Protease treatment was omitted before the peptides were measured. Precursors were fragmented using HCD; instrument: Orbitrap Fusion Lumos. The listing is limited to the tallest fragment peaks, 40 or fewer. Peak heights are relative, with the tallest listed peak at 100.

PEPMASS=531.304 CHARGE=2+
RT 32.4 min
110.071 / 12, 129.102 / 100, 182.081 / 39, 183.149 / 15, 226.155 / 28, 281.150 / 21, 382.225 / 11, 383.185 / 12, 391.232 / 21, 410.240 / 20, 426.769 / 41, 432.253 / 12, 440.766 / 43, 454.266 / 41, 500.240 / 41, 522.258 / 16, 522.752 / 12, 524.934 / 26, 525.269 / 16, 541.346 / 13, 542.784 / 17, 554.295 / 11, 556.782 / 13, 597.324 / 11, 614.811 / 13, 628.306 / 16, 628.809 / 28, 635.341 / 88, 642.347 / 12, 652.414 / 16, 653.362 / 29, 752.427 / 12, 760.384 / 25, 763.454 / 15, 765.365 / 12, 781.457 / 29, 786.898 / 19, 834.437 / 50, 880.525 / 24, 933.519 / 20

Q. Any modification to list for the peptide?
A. No, there is none to report.

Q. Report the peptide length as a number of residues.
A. Residues: 9.

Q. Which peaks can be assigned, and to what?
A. y1+ +Y at 182.081, y2+ +V at 281.150, y5+ +PKE at 635.341, y7+ +AQ at 834.437, b6+ at 652.414, b7+ +E at 781.457, b7++ at 391.232, b8+ +V at 880.525, b8++ at 440.766, b4-NH3+ at 410.240, b7-H2O+ at 763.454, b7-H2O++ at 382.225, b8-NH3++ at 432.253, internal PK at 226.155, internal PKEV at 454.266

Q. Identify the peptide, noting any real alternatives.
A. KVAQPKEVY 99%